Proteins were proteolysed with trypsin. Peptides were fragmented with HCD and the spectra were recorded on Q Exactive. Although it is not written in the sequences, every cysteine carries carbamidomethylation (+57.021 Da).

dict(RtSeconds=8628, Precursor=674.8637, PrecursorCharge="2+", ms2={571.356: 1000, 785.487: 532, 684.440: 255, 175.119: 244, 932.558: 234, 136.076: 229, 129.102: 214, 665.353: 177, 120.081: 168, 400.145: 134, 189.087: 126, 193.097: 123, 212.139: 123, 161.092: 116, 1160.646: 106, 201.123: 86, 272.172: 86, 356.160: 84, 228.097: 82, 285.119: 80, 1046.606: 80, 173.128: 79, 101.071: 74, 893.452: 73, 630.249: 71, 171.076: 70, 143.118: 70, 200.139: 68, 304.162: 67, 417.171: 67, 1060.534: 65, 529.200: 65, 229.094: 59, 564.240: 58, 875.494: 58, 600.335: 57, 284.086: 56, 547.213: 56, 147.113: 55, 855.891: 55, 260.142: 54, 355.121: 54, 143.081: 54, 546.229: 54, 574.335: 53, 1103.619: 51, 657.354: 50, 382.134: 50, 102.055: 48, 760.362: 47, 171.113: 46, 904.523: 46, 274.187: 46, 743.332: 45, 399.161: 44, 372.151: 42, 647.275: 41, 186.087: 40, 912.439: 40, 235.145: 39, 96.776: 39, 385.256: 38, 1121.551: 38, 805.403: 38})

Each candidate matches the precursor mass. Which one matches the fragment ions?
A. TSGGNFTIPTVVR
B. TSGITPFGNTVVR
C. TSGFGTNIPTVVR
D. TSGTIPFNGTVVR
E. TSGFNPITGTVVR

Best fit: A
In terms of matched b and y ions, the counts are 12 for A, 5 for B, 7 for C, 5 for D and 5 for E.

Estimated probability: 0.99
Peak assignments:
y1	175.119
y2	274.187
y5	571.356
y6	684.440
y7	785.487
y8	932.558
y9	1046.606
y10	1103.619
y11	1160.646
b2	189.087
b5	417.171
b6	564.240
b2-H2O	171.076
b3-H2O	228.097
b4-H2O	285.119
b5-H2O	399.161
b5-NH3	400.145
b6-H2O	546.229
b6-NH3	547.213
b7-H2O	647.275
b8-H2O	760.362
a2	161.092
int. TV-CO	173.128
int. TV	201.123
int. GGN	229.094
imm. F	120.081